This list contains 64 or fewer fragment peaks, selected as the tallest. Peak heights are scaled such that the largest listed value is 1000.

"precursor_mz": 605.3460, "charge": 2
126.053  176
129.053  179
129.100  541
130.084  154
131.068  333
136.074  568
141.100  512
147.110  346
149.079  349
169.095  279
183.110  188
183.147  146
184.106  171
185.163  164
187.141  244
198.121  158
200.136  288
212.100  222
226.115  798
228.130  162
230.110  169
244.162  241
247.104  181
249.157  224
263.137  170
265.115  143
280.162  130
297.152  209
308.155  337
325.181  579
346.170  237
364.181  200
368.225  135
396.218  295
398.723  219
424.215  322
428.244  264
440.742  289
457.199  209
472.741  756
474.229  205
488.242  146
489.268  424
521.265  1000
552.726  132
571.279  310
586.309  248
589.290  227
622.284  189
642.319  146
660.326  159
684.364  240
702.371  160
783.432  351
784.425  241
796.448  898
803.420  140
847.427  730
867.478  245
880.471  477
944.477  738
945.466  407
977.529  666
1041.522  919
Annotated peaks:
147.110	y_1 +K
244.162	y_2 +P
428.244	y_4 +PS
586.309	y_6 +GT
796.448	y_8 +PI
398.723	y_8++
867.478	y_9 +A
230.110	b_2 +QT
129.100	y_1-H2O
130.084	y_1-NH3
212.100	b_2-H2O
325.181	b_3-H2O
396.218	b_4-H2O
Sequence: QTLAPIGTPSPK
Match probability: 99%
Competing matches: none in contention
Modified residues: none; Molecular formula: C54H92N14O17; Calculated mass: 1208.6765 Da; Mass error: +0.8 ppm; Backbone bonds with an ion: 7 of 11; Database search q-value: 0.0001; Observed mass: 1208.677 Da; Order not fixed by the main ion series: Q1-T2, P5-I6, G7-T8, P9-S10

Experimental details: The sample is from Arabidopsis thaliana. The digesting enzyme was trypsin. The measurements used Orbitrap Exploris 480 as the mass spectrometer and HCD for fragmentation.